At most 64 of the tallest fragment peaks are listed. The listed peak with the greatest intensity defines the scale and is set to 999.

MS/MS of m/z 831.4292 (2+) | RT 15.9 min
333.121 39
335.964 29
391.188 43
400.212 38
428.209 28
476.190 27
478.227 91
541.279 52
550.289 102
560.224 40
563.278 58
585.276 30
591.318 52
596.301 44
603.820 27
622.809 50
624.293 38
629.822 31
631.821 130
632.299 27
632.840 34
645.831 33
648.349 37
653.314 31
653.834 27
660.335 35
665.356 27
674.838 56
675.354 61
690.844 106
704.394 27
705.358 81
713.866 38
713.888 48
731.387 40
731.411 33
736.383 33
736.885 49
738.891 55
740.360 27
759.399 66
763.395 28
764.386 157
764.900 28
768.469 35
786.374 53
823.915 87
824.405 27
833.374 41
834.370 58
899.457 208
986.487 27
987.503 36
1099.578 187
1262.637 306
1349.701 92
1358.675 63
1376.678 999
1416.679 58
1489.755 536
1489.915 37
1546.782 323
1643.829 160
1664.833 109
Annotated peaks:
m/z 400.212: y4
m/z 563.278: y5 +Y
m/z 763.395: y7 +SL
m/z 738.891: y13++
m/z 333.121: b3 +ANM(+15.99)
m/z 786.374: b7
m/z 899.457: b8 +I
m/z 986.487: b9 +S
m/z 1099.578: b10 +L
m/z 550.289: b10++
m/z 1262.637: b11 +Y
m/z 631.821: b11++
m/z 1376.678: b12 +N
m/z 1489.755: b13 +I
m/z 1546.782: b14 +G
m/z 541.279: b10-H2O++
m/z 622.809: b11-H2O++
m/z 1358.675: b12-H2O
m/z 736.383: b13-H2O++
m/z 764.900: b14-H2O++
m/z 478.227: internal SLYN
m/z 736.885: b13-H2O++ isotope
Putative IDs:
  ANM(+15.99)PDKIISLYNIGP, near certain
Formula: C74H120N18O23S; Calculated mass: 1660.8494 Da; Explained intensity: 62%; Bonds covered: 10 of 14; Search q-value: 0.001; Neutral mass: 1660.844 Da; Specificity: one end was not made by the enzyme; Order taken from the database: A1-N2, P4-I7

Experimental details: Protease used: trypsin. Acquisition: CID on timsTOF Pro.